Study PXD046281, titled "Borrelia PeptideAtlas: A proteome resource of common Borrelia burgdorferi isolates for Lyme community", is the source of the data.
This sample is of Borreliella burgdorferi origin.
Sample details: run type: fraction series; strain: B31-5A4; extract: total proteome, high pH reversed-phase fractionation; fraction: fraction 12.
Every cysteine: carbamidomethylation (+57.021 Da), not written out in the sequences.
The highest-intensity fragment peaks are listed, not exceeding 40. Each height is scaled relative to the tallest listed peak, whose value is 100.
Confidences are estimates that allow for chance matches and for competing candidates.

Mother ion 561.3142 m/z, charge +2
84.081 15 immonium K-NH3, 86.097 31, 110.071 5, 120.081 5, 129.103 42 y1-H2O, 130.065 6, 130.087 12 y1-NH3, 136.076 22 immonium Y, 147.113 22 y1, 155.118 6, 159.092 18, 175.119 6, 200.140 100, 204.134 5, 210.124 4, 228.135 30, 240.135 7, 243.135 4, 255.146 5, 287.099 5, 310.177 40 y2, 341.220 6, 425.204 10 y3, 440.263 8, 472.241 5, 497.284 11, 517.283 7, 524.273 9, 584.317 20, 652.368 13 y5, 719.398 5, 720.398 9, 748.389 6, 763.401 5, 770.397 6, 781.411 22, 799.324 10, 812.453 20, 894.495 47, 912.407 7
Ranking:
#1 VKQNVKN[Deamidated]YK	0.90
Observed mass: 1120.614 Da | Stretches of unproven order: V1-N4, V5-K6